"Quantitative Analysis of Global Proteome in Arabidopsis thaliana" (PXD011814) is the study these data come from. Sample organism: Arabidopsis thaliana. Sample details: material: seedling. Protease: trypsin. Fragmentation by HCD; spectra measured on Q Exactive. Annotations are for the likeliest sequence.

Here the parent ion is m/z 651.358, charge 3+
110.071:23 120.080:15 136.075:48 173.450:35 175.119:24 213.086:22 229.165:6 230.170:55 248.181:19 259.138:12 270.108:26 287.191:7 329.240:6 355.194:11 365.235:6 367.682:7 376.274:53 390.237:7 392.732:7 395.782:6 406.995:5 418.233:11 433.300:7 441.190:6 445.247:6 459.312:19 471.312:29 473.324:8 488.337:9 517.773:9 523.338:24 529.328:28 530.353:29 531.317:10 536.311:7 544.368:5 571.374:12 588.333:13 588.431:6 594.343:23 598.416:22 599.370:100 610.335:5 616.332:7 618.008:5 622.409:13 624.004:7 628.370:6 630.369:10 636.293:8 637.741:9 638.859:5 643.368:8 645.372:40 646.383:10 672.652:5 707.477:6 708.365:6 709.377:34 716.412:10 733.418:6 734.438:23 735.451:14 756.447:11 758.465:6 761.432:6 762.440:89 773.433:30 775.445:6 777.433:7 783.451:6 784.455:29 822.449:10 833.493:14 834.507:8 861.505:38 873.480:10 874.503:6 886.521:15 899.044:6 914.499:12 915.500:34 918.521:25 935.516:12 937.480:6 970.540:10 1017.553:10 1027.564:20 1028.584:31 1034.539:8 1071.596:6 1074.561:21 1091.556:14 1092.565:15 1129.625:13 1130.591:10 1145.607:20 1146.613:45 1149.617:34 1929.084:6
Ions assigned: 376.274 -> y1 +K(tmt); 594.343 -> y3 +AM(ox); 709.377 -> y4 +D; 355.194 -> y4++; 822.449 -> y5 +L; 937.480 -> y6 +D; 1034.539 -> y7 +P; 517.773 -> y7++; 1091.556 -> y8 +G; 471.312 -> b3 +(tmt)-AGL; 599.370 -> b4 +Q; 762.440 -> b5 +Y; 861.505 -> b6 +V; 918.521 -> b7 +G; 1130.591 -> b9 +PD; 459.312 -> y2-CH4SO; 530.353 -> y3-CH4SO; 645.372 -> y4-CH4SO; 758.465 -> y5-CH4SO; 970.540 -> y7-CH4SO; 1027.564 -> y8-CH4SO; 571.374 -> a4; 734.438 -> a5; 270.108 -> GPD internal; 136.075 -> imm Y; 230.170 -> whole tag; 1092.565 -> y8 13C
Likeliest peptide: (tmt)-AGLQYVGPDLDAM(ox)K(tmt)
Probability correct: 99%
Chemical formula: C81[13C]8H144N18[15N]2O26S
Theoretical neutral mass: 1951.0490 Da
Backbone bonds with an ion: 10 of 13
Precursor neutral mass: 1951.052 Da
Order taken from the database: A1-L3, A12-M13